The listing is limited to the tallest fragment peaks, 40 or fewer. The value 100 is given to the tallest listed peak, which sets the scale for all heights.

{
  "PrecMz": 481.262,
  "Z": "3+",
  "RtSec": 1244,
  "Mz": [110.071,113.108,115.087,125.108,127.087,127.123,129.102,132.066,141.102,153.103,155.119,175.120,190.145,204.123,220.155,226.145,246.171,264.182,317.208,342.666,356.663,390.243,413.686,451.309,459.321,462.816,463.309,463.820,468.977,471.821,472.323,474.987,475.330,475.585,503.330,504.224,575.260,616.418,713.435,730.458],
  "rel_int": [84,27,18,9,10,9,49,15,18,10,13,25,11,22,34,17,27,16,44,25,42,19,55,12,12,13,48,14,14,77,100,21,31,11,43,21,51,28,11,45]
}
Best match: RSMEAHNILSKR
P(correct): 0.99
Modifications: none; Elemental formula: C59H104N22O18S; Theoretical neutral mass: 1440.7620 Da; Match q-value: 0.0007; From protein: RNA polymerase II subunit A C-terminal domain phosphatase SSU72 (SSU72, Q9NP77); Protein's organism: Homo sapiens; Precursor neutral mass: 1440.764 Da; Order not fixed by the main ion series: R1-E4, S10-K11
Ion assignments: 110.071 (Imm-H); 413.686 (b7++); 575.260 (b5+); 730.458 (y6+); 503.330 (y4+); 356.663 (b6++); 616.418 (y5+); 175.120 (y1+); 504.224 (b4+); 390.243 (y3+); 475.585 (precursor-NH3+++); 713.435 (y6-NH3+)

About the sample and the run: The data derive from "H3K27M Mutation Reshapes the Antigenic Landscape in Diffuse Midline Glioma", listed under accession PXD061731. The sample comes from Homo sapiens. The peptides went into the measurement without being digested by a protease. The fragmentation method was HCD, and the measurements were made on Orbitrap Exploris 480.